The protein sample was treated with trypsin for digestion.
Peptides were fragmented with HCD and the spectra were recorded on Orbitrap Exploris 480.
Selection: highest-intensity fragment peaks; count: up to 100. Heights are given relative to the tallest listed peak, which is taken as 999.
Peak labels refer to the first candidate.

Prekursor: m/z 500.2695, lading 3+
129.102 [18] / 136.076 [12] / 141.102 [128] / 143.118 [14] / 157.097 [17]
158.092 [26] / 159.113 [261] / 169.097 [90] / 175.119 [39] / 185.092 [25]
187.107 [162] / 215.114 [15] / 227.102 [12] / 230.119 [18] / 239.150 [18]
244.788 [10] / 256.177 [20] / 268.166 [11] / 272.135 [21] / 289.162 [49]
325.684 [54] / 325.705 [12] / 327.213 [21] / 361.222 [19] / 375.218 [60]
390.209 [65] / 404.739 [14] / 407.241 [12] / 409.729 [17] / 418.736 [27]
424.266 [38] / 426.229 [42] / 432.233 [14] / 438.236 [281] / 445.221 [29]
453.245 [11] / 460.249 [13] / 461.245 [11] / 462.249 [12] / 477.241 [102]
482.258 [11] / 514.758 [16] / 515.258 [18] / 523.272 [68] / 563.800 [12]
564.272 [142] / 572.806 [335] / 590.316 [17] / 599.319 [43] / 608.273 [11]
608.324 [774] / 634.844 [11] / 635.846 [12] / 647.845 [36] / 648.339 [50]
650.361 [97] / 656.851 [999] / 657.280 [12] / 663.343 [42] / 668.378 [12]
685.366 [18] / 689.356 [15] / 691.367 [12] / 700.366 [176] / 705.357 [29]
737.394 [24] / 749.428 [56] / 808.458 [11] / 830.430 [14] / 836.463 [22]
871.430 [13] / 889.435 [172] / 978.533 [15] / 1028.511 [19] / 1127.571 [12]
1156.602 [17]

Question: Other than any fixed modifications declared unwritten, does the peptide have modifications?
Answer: Nope.

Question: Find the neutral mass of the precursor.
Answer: 1497.787 Da, where the mass equals 3 times (m/z − 1.00728).

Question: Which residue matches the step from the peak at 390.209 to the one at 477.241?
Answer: The interval measures 87.032 and matches serine (S), residue mass 87.032.

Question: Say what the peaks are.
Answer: y1+ +R 175.119, y3+ +GG 289.162, y4+ +T 390.209, y5+ +S 477.241, y6+ +S 564.272, y7+ +V 663.343, y9+ +PE 889.435, y9++ 445.221, y10++ +R 523.272, y11++ +V 572.806, y12++ +A 608.324, y13++ +P 656.851, y13+++ 438.236, y14++ +S 700.366, b2+ +VS 187.107, b8+ 836.463, b8++ 418.736, y1-NH3+ 158.092, y2-NH3+ 215.114, y3-NH3+ 272.135, y5-H2O++ 230.119, y9-H2O+ 871.430, y10-NH3+ 1028.511, y10-NH3++ 514.758, y11-NH3+ 1127.571, y11-H2O++ 563.800, y12-H2O++ 599.319, y13-H2O++ 647.845, y13-NH3++ 648.339, y14-H2O++ 691.367, b2-H2O+ 169.097, b8-H2O++ 409.729, a2+ 159.113, int(SP-CO) 157.097, int(SP) 185.092, int(PE) 227.102, int(VR) 256.177, int(PAV) 268.166, int(AVR) 327.213, int(PAVR) 424.266, int(PAVRPE) 650.361, y10-NH3++ 13C 515.258

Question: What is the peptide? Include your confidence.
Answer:
  VSPAVRPEVSSTGGR	secure